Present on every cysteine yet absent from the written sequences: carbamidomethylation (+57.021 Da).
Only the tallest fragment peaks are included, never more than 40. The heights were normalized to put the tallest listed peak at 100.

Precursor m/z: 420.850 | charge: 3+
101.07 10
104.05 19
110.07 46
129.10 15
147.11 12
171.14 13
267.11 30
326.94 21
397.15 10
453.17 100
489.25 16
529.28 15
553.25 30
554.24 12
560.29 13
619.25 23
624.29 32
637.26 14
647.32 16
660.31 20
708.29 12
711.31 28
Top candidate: HEEGPSAMM[+15.9949]QK (likely); HEEGPSAM[+15.9949]MQK (unlikely)
Same sequence; the site is what is uncertain.
Peak annotations for the first candidate:
101.07 immonium Q
104.05 immonium M
110.07 immonium H
129.10 y1-H2O
147.11 y1
267.11 b2
453.17 b4
489.25 y4-CH4SO
553.25 y4
560.29 y5-CH4SO
619.25 b6-H2O
624.29 y5
637.26 b6
647.32 y6-CH4SO
708.29 b7
711.31 y6

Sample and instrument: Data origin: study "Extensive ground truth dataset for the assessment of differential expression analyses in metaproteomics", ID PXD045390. Digested with trypsin. Fragmentation: HCD; instrument: Orbitrap Exploris 480.